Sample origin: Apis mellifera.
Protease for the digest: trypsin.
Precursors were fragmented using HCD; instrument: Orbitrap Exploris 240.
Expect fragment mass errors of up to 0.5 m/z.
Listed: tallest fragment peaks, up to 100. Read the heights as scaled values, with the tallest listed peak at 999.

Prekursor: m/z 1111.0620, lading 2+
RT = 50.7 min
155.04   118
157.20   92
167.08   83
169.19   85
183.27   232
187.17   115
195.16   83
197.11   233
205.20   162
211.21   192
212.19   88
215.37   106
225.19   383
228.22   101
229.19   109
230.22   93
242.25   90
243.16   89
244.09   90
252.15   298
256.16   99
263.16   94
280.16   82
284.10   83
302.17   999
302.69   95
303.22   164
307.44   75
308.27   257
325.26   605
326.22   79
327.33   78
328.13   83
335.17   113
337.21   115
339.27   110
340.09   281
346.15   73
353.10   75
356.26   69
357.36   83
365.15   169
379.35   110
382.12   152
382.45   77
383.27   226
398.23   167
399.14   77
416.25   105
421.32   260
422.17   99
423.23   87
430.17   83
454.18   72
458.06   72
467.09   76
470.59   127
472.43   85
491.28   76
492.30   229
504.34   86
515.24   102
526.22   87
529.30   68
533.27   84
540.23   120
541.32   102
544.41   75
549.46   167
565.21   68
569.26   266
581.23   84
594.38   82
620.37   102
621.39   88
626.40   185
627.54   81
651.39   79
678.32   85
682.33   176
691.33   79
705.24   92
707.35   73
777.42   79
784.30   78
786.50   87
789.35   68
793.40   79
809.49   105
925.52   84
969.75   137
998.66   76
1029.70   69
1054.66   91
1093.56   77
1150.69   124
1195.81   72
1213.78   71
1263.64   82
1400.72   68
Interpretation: GPPILAEDFLDIEGQPINPW
Assignment confidence: secure, 99%
Modified residues: none; Calculated monoisotopic mass: 2220.1103 Da; Precursor error: -0.4 ppm; Cleavages seen: 10 of 19; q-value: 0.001; Source protein: Vacuolar proton pump subunit B (551721, A0A7M7RAS0); Measured neutral mass: 2220.109 Da; Residues whose order the peaks leave open: G1-P2, L5-A6, D8-Q15
Fragment matches:
205.20  y1 +W
302.17  y2 +P
416.25  y3 +N
529.30  y4 +I
626.40  y5 +P
155.04  b2 +GP
252.15  b3 +P
365.15  b4 +I
549.46  b6 +LA
678.32  b7 +E
187.17  y1-H2O
284.10  y2-H2O
398.23  y3-H2O
337.21  a4
1150.69  b11-H2O or y10-H2O
1263.64  y11-H2O or b12-H2O
627.54  y5 isotope